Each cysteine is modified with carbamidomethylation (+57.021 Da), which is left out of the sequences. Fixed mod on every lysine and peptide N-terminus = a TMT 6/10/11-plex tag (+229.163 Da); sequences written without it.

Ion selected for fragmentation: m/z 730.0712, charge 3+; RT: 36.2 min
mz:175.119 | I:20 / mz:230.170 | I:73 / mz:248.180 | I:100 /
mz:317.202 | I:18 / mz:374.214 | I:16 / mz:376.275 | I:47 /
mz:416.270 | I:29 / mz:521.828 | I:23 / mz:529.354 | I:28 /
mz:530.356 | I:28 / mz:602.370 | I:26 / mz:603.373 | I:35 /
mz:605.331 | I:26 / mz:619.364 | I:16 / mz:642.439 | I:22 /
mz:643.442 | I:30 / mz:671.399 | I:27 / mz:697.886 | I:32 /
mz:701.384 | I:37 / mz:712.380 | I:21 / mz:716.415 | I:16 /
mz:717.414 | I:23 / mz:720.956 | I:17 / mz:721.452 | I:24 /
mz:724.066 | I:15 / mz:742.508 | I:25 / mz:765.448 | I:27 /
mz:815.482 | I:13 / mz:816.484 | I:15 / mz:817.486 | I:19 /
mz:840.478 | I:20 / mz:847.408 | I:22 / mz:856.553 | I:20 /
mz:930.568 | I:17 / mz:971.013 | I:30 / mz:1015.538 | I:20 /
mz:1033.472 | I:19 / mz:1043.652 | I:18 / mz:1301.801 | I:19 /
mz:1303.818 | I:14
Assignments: 376.275 -> y1 +K, 765.448 -> y5, 605.331 -> b8^2+, 712.380 -> b10^2+ +VD, 724.066 -> p-18^3+, 230.170 -> intact tag
Best candidate: RPQP[+15.9949]GWLEVDGANFK
Estimated confidence: 30%

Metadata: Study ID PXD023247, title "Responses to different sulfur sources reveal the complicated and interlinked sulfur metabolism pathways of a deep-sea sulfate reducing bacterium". Species: Oceanidesulfovibrio marinus. The sample: run type: fraction series; strain: CS1; material: cells. The proteins had been digested by trypsin. Note that the data were acquired on Q Exactive Plus with HCD fragmentation.